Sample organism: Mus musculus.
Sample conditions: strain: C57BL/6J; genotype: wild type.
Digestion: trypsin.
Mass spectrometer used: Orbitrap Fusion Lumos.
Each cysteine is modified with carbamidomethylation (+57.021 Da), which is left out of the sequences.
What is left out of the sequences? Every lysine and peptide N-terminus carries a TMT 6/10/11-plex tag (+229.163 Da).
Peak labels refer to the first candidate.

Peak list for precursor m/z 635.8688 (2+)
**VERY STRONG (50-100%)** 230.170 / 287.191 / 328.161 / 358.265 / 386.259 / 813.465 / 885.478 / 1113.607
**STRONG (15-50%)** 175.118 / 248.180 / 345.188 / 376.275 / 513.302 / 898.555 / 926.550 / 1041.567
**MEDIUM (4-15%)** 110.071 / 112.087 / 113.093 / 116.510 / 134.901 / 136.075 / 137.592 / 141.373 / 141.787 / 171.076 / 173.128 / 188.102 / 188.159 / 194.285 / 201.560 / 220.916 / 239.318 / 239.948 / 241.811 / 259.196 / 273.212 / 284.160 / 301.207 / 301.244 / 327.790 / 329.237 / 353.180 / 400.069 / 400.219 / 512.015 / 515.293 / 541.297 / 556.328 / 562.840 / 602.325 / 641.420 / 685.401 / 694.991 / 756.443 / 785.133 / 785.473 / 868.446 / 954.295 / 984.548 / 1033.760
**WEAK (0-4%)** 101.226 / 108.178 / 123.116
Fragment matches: {"imm. R-NH3": 112.087, "internal-P[+15.9949]G": 171.076, "y1": 175.118, "intact tag": 230.170, "a1": 259.196, "internal-P[+15.9949]GL": 284.160, "b1": 287.191, "y3-NH3": 328.161, "y3": 345.188, "a2": 358.265, "b2": 386.259, "y5": 515.293, "internal-P[+15.9949]GLSGL": 541.297, "b4": 556.328, "y6": 602.325, "b6": 756.443, "a7": 785.473, "b7": 813.465, "y9-NH3": 868.446, "y9": 885.478, "a8": 898.555, "b8": 926.550, "y10": 984.548}
Matches:
1) GVP[+15.9949]GLSGLP[+15.9949]GR - favoured, 75%